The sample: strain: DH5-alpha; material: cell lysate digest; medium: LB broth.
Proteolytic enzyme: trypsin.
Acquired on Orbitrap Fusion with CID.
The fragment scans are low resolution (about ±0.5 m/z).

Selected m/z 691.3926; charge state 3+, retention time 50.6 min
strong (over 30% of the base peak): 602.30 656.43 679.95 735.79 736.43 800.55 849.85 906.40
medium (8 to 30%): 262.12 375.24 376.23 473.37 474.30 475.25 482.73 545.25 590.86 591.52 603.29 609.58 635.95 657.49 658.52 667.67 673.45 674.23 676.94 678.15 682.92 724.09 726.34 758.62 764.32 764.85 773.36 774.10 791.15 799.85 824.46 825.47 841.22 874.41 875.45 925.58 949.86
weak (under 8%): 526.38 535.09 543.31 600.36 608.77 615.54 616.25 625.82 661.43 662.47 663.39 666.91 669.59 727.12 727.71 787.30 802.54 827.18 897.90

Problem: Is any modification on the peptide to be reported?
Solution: Yes, list a TMT 6/10/11-plex tag on the N-terminus.

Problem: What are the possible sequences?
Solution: {"[+229.1629]-VLTLPATGSESNAGAVISR": "99%"}

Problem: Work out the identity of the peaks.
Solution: 262.12 y2, 375.24 y3, 474.30 y4, 475.25 y4 iso1, 543.31 b3, 545.25 y5, 590.86 b10-H2O(2+), 602.30 y6, 603.29 y6 iso1, 656.43 b4, 657.49 b4 iso1, 673.45 y7, 735.79 b13(2+), 764.32 b14(2+), 787.30 y8, 791.15 b15-H2O(2+), 799.85 b15(2+), 824.46 b6, 849.85 b16(2+), 874.41 y9, 875.45 y9 iso1, 906.40 b17(2+), 925.58 b7

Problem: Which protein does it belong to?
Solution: NADPH-dependent aldehyde reductase YqhD (yqhD, Q46856), residues 136 to 154.

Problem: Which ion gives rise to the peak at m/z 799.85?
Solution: The ion observed at m/z 799.85 is b15(2+). It represents the first 15 residues (VLTLPATGSESNAGA), charge 2+.

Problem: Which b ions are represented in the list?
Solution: b3, b4, b6, b7, b13, b14, b15, b16 and b17.